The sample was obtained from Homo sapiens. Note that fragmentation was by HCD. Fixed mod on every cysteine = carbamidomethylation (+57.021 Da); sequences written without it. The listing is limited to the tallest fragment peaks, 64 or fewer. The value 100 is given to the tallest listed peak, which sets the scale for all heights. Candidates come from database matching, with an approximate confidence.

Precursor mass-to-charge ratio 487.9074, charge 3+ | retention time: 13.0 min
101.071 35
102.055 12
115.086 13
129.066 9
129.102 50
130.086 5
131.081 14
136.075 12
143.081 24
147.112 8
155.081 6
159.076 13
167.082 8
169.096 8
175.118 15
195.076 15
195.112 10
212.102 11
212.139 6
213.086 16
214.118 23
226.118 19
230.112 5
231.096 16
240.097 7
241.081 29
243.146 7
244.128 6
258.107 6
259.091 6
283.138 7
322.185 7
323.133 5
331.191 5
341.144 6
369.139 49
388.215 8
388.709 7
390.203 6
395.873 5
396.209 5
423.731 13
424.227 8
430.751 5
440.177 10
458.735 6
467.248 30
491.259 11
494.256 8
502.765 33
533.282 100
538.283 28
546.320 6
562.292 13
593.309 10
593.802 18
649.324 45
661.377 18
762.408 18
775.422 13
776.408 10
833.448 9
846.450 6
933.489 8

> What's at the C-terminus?
Arginine, symbol R.

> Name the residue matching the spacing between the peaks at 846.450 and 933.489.
The two peaks differ by 87.039; this matches serine (S), residue mass 87.032.

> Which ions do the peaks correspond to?
175.118: y(1)
322.185: y(2)
533.282: y(4)
661.377: y(5)
331.191: y(5) 2+
775.422: y(6)
388.215: y(6) 2+
846.450: y(7)
423.731: y(7) 2+
933.489: y(8)
467.248: y(8) 2+
502.765: y(9) 2+
538.283: y(10) 2+
259.091: b(2)
458.735: y(8)-NH3 2+
494.256: y(9)-NH3 2+
593.309: y(11)-H2O 2+
593.802: y(11)-NH3 2+
241.081: b(2)-H2O
369.139: b(3)-H2O
440.177: b(4)-H2O
102.055: a(1)
231.096: a(2)
115.086: AA-CO internal
131.081: AS-CO internal
143.081: AA internal
159.076: AS internal
212.102: PN internal
230.112: AAS internal
240.097: EQ-H2O internal
243.146: NK internal
258.107: EQ internal
101.071: immonium Q

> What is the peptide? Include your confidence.
EEQAASANKPNFR
Confidence: 0.99
Close rivals: -

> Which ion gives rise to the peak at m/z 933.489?
m/z 933.489 is assigned as y(8), that is, the last 8 residues (SANKPNFR), charge 1+.

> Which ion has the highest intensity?
m/z 533.282 is labelled y(4), which refers to the last 4 residues (PNFR), charge 1+.